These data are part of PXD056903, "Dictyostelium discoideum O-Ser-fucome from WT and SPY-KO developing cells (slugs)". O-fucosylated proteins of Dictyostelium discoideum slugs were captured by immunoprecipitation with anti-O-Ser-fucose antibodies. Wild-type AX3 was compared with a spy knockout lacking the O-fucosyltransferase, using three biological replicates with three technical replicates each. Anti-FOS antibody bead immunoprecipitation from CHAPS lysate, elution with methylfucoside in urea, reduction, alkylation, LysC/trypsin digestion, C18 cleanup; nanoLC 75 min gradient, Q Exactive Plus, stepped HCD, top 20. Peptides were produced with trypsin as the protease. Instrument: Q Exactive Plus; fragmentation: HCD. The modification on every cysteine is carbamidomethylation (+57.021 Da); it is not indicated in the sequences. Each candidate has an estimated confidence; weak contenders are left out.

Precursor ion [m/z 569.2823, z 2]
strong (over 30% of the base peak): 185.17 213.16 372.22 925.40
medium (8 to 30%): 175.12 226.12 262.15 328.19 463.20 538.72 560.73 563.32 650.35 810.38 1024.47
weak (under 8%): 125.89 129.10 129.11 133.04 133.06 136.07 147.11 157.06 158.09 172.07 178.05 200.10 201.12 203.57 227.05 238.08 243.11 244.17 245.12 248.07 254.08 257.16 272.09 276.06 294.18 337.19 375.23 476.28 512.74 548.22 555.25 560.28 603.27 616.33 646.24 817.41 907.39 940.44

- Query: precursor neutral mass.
  The calculation (m/z − 1.00728) × 2 returns 1136.550 Da.

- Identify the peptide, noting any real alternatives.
  - LVDCSSTLSR: firm

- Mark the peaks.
  175.12 [y1+ +R]; 262.15 [y2+ +S]; 375.23 [y3+ +L]; 476.28 [y4+ +T]; 563.32 [y5+ +S]; 650.35 [y6+ +S]; 810.38 [y7+ +C]; 925.40 [y8+ +D]; 463.20 [y8++]; 1024.47 [y9+ +V]; 512.74 [y9++]; 213.16 [b2+ +LV]; 328.19 [b3+ +D]; 158.09 [y1-NH3+]; 245.12 [y2-NH3+]; 907.39 [y8-H2O+]; 185.17 [a2+]; 560.28 [p-H2O++]; 201.12 [int(LS)]; 248.07 [int(CS)]; 276.06 [int(DC)]; 133.04 [immonium C(cam)]

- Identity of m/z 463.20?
  Ion y8++ is the peak at m/z 463.20: the last 8 residues (DCSSTLSR), charge 2+.

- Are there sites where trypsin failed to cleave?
  No missed cleavages.

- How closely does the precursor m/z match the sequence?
  The calculated m/z equals 569.2821; accordingly, the error equals +0.4 ppm.